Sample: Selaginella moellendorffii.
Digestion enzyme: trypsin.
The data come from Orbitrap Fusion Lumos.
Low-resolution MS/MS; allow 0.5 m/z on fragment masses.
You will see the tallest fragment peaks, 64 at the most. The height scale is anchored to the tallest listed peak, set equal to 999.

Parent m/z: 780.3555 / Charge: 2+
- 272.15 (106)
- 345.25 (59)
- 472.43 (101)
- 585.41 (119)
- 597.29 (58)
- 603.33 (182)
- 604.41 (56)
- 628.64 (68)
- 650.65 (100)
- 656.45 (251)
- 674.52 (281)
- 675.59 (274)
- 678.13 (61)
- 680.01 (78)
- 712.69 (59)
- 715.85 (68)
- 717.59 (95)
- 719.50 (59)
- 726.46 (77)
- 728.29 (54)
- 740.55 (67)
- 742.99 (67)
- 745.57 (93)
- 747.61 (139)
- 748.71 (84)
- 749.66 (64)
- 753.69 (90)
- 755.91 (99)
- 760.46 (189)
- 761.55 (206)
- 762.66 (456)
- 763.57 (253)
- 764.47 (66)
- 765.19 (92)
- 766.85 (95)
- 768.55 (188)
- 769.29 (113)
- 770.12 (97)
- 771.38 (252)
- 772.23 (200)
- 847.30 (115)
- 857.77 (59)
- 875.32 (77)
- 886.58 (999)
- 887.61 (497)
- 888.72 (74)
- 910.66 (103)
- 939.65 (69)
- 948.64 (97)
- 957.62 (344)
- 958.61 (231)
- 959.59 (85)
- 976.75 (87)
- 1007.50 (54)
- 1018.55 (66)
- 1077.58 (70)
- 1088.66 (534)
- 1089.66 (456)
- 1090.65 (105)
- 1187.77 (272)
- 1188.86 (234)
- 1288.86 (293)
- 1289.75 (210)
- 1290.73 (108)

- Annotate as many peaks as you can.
  y8 = 886.58, y9 = 957.62, y10 = 1088.66, y11 = 1187.77, b5 = 472.43, b7 = 674.52, b7-H2O = 656.45, a4 = 345.25, b6-H2O or y5-H2O = 585.41, y5 or b6 = 603.33, y8 M+1 = 887.61, y9 M+1 = 958.61, y10 M+1 = 1089.66, y11 M+1 = 1188.86

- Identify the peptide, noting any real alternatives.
  TDGVVMAPADESDPR - 99%

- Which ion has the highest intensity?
  At m/z 886.58: y8, corresponding to the last 8 residues (PADESDPR), charge 1+.